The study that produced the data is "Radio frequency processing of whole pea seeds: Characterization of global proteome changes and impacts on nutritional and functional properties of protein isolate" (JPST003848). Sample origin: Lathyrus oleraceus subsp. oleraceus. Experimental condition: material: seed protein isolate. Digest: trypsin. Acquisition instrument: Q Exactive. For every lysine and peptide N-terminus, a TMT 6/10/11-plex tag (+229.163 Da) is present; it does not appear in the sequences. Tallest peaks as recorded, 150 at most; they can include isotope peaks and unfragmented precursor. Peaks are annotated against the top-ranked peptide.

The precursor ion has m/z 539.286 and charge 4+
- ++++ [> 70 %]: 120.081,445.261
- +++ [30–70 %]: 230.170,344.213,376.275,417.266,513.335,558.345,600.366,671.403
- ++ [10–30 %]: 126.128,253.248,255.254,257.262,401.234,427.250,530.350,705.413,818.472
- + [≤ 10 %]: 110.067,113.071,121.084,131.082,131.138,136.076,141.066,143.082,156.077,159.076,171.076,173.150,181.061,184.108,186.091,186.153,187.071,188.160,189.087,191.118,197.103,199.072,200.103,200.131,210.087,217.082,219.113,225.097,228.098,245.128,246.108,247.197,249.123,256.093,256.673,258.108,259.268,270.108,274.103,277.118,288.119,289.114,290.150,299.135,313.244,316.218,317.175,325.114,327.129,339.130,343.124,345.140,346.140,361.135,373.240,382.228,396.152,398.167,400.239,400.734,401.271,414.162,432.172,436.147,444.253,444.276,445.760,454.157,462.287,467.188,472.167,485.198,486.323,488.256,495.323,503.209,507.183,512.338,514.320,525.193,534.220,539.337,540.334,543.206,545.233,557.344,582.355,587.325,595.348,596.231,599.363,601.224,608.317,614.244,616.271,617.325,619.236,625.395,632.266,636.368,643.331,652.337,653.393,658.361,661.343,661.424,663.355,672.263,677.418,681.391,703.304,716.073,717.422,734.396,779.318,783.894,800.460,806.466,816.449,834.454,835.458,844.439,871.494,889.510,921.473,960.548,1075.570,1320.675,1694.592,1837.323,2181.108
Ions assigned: 376.275: y1, 513.335: y2, 600.366: y3, 671.403: y4, 818.472: y5, 889.510: y6, 960.548: y7, 1075.570: y8, 617.325: y10^2, 1320.675: y11, 344.213: b1, 445.261: b2, 558.345: b3, 705.413: b4, 834.454: b5, 495.323: y2-H2O, 582.355: y3-H2O, 653.393: y4-H2O, 800.460: y5-H2O, 400.734: y5-H2O^2, 871.494: y6-H2O, 608.317: y10-H2O^2, 427.250: b2-H2O, 816.449: b5-H2O, 316.218: a1, 417.266: a2, 530.350: a3, 677.418: a4, 806.466: a5, 131.082: internal GT-CO, 141.066: internal GT-H2O, 143.082: internal AA, 159.076: internal GT, 187.071: internal DA, 189.087: internal ES-CO, 191.118: internal AF-CO, 197.103: internal SH-CO, 199.072: internal ES-H2O, 217.082: internal ES, 219.113: internal AF, 225.097: internal SH, 228.098: internal SGT-H2O, 246.108: internal SGT, 249.123: internal FE-CO, 256.093: internal ESG-H2O, 258.108: internal DAA, 270.108: internal TDA-H2O, 274.103: internal ESG, 277.118: internal FE, 288.119: internal TDA, 290.150: internal AAF, 345.140: internal GTDA, 361.135: internal SGTD, 120.081: imm(F), 230.170: intact tag, 126.128: tag reporter, 131.138: tag reporter, 121.084: imm(F) iso1, 346.140: internal GTDA iso1, 835.458: b5 iso1
Likeliest peptide: NTIFESGTDAAFASHK
How sure: 99%
Matched intensity: 75%; Cleavages seen: 14 of 15; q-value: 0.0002; Order taken from the database: G7-T8